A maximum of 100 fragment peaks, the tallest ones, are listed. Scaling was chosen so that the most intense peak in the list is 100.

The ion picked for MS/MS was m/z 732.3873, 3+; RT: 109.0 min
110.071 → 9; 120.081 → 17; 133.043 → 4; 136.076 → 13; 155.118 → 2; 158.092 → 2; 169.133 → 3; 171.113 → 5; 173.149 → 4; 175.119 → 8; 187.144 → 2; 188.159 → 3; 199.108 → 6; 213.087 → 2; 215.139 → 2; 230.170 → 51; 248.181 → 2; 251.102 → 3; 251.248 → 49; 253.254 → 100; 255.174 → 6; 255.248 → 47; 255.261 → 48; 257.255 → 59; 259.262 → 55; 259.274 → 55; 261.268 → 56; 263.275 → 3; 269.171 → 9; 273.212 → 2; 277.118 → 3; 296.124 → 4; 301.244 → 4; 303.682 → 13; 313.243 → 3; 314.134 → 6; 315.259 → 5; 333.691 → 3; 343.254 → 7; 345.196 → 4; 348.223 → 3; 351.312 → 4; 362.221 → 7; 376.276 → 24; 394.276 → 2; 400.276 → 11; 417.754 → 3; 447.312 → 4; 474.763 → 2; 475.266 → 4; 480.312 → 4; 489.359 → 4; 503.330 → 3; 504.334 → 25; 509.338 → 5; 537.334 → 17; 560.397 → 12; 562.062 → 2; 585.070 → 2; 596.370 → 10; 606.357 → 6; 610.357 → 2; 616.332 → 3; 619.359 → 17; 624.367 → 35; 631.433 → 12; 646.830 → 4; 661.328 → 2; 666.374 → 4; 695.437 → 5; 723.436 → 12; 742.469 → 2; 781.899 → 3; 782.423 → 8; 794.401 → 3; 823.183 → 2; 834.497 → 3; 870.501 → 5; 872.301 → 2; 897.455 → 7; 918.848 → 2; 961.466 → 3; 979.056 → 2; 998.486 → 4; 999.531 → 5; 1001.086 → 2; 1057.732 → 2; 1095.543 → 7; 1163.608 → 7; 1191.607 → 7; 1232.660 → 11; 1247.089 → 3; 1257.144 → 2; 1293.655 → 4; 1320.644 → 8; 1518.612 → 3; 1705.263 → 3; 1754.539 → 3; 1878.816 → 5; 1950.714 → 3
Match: (+229.16)-IGHSVFETPTDYN(+0.98)GAK(+229.16)
Certainty: near certain, 99%
Close rivals: none found
Formula: C93[13C]8H153N21[15N]2O31 | Calculated mass: 2194.1312 Da | Precursor mass error: +4.0 ppm | Explained intensity: 32% | Backbone bonds with an ion: 13 of 15 | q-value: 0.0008 | Order taken from the database: E7-T8, P9-T10
Marked peaks: 230.170 (cleaved tag); 624.367 (b4); 504.334 (y3); 376.276 (y1); 537.334 (b3); 120.081 (immonium F); 619.359 (y4); 303.682 (b4-H2O++); 136.076 (immonium Y); 723.436 (b5); 400.276 (b2); 596.370 (a4); 110.071 (immonium H); 269.171 (b3++); 782.423 (y5); 897.455 (y6); 1095.543 (y8); 343.254 (b1); 362.221 (b5++); 314.134 (int PTD); 606.357 (b4-H2O); 509.338 (a3); 695.437 (a5); 315.259 (a1); 870.501 (b6); 447.312 (y2); 296.124 (int PTD-H2O)

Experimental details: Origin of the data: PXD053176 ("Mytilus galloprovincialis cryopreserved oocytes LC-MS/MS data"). This one is from Mytilus galloprovincialis. Sample details: material: oocytes; multiplexed conditions: seawater control, DMSO 1.5 M, ethylene glycol 1.5 M, each cryoprotectant with flash freezing or monitored slow freezing; fraction: 4. Proteolysis: trypsin. Which instrument? LTQ Orbitrap Elite.